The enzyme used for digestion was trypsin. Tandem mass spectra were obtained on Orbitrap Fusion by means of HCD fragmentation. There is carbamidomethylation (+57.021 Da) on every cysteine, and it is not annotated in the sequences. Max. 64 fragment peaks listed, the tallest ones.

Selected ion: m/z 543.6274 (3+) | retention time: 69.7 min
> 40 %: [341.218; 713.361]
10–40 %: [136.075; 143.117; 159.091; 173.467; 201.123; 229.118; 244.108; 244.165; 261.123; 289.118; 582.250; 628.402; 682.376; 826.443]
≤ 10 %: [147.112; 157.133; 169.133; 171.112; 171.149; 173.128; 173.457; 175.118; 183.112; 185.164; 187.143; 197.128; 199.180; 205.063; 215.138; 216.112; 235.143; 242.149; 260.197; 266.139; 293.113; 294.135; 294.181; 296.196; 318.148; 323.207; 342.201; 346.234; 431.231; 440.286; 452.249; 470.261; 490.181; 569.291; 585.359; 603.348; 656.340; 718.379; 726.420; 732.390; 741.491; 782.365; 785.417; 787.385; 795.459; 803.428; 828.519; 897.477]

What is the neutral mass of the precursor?
Evaluating 3 × (m/z − 1.00728) gives 1627.860 Da.

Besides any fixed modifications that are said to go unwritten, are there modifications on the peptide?
No, there is none to report.

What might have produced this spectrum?
QLVVYEALGWEPPK
Assignment confidence: 99%
Lower-ranked matches: none in contention

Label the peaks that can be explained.
ion	m/z
b_3	341.218
y_6	713.361
immonium Y	136.075
y_2	244.165
immonium W	159.091
y_7	826.443
int GW	244.108
b_7	803.428
y_1	147.112
b_4	440.286
y_4-H2O	452.249
y_4	470.261
int YE	293.113
b_3-H2O	323.207
b_5	603.348
b_2	242.149
b_6	732.390
y_5	656.340
y_8	897.477
y_3++	171.112
b_7-H2O	785.417
int GW-CO	216.112

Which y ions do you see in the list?
y1, y2, y3, y4, y5, y6, y7 and y8.